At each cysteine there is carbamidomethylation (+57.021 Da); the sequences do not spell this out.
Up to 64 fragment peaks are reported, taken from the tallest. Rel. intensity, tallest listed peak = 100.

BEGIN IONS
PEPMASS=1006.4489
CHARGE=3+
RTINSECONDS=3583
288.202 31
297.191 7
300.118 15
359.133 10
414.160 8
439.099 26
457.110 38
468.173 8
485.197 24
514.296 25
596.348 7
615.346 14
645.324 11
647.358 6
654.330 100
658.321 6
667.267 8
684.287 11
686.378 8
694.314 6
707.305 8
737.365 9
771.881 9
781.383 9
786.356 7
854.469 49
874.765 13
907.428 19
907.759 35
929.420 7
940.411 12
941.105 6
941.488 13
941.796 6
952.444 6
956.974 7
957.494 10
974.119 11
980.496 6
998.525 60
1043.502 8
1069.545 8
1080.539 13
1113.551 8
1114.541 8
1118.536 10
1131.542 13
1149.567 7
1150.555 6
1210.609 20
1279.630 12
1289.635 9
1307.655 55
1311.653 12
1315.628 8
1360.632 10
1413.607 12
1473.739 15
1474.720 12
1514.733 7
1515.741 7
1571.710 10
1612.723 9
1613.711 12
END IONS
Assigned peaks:
- 288.202: y(2) +IR
- 514.296: y(4) +PE
- 615.346: y(5) +T
- 686.378: y(6) +A
- 854.469: y(8) +PA
- 941.488: y(9) +S
- 998.525: y(10) +G
- 1113.551: y(11) +D
- 1210.609: y(12) +P
- 1307.655: y(13) +P
- 654.330: y(13) 2+
- 1571.710: y(15) +PS(+79.97)
- 786.356: y(15) 2+
- 684.287: b(7)
- 1279.630: b(13)
- 1289.635: y(13)-H2O
- 645.324: y(13)-H2O 2+
- 1473.739: y(15)-H3PO4
- 737.365: y(15)-H3PO4 2+
- 1118.536: y(22)-H3PO4 2+
- 1360.632: y(27)-H3PO4 2+
- 667.267: b(7)-NH3
- 1612.723: b(16)-H3PO4
- 1413.607: b(28)-NH3 2+
- 297.191: int PAK
- 300.118: int PSD
- 414.160: int PSDN
- 485.197: int PSDNA
- 596.348: int PAKGNK
Best hit: AQPSDNAPAKGNKS(+79.97)PS(+79.97)PPDGSPAATPEIR
Match confidence: 99%
Modified residues: phosphorylation on S14 and phosphorylation on S16
Elemental formula: C120H195N37O50P2
Mass error: -2.7 ppm
Cleavages seen: 13 of 28
Measured neutral mass: 3016.325 Da
Residues whose order the peaks leave open: A1-A7, P8-K13, P15-S16, P22-A23, P26-E27, I28-R29

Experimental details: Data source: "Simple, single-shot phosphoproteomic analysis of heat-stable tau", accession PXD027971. The study covers Macaca mulatta and Rattus norvegicus. Experimental condition: material: dorsolateral prefrontal cortex; time: 7 years of age; age group: young; extract: heat-stable fraction, TiO2 phosphopeptide enrichment. Proteins were subjected to digestion with trypsin. Acquisition instrument: Q Exactive.